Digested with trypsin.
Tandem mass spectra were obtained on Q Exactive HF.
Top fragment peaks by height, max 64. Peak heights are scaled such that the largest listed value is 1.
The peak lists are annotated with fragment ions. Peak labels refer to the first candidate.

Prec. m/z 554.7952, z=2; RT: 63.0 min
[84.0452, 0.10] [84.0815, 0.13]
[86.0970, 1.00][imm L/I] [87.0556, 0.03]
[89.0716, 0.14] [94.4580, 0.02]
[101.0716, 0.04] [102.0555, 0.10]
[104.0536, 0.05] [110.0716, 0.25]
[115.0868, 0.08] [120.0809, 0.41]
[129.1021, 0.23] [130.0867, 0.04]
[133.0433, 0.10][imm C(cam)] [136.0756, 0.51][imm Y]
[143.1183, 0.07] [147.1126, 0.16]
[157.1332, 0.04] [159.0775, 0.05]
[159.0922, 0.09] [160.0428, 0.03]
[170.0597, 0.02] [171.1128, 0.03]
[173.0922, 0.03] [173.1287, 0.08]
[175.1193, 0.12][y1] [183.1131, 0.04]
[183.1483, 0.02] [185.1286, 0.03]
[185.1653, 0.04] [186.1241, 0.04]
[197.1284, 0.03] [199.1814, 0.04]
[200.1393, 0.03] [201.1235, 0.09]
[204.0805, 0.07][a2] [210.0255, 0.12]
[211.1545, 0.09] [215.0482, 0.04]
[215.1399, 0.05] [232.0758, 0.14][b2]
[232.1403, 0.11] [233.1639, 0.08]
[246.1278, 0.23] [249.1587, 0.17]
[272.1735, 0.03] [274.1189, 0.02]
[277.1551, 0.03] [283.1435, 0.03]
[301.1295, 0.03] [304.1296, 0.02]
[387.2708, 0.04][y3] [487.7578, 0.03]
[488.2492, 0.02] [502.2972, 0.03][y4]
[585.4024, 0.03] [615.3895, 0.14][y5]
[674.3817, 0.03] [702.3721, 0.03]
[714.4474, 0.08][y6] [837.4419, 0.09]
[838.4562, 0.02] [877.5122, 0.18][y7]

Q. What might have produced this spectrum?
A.
1. AC[+57.0215]YVLDVIR: 99%

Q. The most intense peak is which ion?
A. m/z: 86.0970 | Ion: imm L/I | Description: the immonium ion of leucine or isoleucine

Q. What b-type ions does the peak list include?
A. b2.

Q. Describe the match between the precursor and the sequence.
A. Error +1.1 ppm vs. calculated m/z 554.7946.